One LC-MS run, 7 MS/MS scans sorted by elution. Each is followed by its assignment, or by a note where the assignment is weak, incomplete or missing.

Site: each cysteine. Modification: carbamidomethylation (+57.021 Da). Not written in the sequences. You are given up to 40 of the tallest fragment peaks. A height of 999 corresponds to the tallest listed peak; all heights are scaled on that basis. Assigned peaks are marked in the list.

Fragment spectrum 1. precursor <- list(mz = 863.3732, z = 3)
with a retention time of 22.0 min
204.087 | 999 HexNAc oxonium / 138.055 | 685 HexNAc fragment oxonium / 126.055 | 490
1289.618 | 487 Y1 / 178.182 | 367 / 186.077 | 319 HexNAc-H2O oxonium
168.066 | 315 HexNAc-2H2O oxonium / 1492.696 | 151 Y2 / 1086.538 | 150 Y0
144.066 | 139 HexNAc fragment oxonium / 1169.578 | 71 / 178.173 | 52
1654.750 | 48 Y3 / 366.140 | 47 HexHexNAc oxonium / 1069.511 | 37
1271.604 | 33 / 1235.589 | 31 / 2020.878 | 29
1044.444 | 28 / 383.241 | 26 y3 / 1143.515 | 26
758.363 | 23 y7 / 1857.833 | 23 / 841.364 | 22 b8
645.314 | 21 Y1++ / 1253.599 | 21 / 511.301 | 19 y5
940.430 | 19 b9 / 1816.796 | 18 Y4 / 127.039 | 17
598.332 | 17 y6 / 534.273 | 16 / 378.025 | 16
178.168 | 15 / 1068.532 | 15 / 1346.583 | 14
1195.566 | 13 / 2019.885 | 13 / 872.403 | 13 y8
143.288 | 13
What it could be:
* TLN[+1501.5553]CSGAHVK (0.90)

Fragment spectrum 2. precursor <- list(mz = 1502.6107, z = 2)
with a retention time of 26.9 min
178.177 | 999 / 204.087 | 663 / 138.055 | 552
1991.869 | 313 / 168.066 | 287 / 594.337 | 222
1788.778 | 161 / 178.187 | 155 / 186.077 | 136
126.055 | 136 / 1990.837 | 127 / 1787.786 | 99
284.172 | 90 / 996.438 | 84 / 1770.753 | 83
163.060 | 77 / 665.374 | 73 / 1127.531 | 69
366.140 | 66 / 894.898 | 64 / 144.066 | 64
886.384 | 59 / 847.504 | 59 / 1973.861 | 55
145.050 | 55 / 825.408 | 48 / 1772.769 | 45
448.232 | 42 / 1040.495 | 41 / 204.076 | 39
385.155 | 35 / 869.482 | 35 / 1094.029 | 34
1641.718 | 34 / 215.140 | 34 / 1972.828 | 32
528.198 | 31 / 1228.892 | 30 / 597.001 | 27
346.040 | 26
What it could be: unknown

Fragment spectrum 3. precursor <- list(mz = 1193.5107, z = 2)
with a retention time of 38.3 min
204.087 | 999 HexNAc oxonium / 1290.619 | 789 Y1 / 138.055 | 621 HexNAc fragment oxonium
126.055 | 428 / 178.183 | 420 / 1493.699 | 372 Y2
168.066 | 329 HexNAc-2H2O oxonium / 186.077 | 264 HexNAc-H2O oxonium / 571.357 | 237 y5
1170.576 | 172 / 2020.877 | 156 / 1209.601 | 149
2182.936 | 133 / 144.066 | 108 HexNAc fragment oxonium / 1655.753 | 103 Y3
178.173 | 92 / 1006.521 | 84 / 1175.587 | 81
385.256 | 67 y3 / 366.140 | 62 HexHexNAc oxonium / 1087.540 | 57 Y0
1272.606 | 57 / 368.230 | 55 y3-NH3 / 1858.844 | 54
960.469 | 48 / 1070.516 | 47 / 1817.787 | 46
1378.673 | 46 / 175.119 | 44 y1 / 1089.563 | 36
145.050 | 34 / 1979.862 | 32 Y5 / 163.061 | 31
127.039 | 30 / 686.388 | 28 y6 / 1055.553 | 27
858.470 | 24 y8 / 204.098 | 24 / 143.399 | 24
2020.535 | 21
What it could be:
* DN[+1298.4760]ATDSVPLR (0.90)

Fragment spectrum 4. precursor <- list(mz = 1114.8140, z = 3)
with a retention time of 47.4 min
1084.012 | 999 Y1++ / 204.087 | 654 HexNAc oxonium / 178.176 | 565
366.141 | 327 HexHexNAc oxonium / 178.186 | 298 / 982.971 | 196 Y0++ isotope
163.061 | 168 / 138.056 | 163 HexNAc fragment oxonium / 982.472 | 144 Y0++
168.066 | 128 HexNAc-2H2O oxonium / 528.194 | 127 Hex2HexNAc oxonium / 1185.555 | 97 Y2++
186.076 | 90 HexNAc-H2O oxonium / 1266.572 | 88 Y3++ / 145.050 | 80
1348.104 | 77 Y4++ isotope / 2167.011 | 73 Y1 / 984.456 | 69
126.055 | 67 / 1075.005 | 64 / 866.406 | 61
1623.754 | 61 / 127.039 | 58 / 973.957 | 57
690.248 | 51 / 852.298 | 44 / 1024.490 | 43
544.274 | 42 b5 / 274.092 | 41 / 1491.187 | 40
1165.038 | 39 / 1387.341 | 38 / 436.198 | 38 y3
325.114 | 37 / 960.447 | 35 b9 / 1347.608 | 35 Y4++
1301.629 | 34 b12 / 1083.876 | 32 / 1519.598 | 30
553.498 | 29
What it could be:
* VTQQSPTSMNQVN[+1378.4757]LTCR (0.90)

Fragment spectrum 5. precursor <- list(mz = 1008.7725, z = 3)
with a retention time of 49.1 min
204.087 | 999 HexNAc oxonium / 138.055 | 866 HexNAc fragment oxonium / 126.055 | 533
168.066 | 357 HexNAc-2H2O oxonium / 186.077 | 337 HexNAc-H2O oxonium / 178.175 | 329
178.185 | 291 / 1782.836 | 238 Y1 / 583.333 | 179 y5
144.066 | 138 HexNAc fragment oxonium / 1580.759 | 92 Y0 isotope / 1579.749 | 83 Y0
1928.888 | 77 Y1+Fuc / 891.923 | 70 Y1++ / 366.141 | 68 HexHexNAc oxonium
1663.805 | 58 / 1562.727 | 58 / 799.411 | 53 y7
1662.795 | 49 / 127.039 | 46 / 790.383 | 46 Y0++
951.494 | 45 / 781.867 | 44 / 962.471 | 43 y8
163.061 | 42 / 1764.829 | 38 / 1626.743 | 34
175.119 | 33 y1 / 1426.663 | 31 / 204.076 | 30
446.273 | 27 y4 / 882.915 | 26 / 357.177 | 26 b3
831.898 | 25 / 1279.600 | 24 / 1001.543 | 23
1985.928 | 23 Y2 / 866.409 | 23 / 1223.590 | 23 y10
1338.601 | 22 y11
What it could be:
* IQDFN[+1444.5339]YTDHTLGR (0.90)

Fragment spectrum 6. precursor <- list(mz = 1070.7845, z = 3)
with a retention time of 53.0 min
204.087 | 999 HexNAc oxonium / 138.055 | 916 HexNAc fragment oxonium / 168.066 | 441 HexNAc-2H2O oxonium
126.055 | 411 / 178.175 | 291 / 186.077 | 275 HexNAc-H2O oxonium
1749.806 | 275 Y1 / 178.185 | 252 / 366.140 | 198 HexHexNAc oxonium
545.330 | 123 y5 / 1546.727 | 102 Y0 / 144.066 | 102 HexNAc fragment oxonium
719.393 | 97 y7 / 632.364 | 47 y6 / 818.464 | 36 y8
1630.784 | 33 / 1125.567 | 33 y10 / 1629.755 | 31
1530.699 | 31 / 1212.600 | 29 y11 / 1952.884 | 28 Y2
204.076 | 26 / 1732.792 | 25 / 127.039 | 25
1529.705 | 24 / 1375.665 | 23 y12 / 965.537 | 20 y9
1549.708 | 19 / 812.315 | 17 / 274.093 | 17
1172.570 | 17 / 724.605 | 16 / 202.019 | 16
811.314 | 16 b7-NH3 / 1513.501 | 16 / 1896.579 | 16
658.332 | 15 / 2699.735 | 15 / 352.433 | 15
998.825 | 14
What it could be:
* GN[+1663.6082]YSCFVSSPSITK (0.90)

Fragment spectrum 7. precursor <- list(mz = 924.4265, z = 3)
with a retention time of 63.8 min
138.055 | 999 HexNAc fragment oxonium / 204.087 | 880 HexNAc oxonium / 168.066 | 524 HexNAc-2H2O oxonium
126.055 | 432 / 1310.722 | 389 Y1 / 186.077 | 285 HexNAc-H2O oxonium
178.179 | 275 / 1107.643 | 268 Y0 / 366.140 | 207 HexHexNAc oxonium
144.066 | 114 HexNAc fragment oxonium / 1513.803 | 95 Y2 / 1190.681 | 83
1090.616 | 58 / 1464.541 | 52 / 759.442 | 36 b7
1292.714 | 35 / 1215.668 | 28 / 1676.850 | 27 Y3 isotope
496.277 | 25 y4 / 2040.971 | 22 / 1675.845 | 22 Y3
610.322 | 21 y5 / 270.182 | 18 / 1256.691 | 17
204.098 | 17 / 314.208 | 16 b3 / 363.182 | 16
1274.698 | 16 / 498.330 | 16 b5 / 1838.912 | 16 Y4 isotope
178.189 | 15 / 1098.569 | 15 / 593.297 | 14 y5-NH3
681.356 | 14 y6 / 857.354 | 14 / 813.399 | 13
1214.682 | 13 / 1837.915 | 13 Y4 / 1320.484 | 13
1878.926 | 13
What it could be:
* VLTLAN[+1663.6082]FTTK (0.90)

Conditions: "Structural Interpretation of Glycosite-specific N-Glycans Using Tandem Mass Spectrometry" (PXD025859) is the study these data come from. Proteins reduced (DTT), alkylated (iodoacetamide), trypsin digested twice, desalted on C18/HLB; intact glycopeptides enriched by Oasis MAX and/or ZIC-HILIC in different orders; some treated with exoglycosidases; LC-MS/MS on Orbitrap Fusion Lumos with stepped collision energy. Conditions of this sample: organism: Mus musculus; material: brain; treatment: fucosidase. Proteolysis was carried out with trypsin. Instrument: Orbitrap Fusion Lumos, HCD.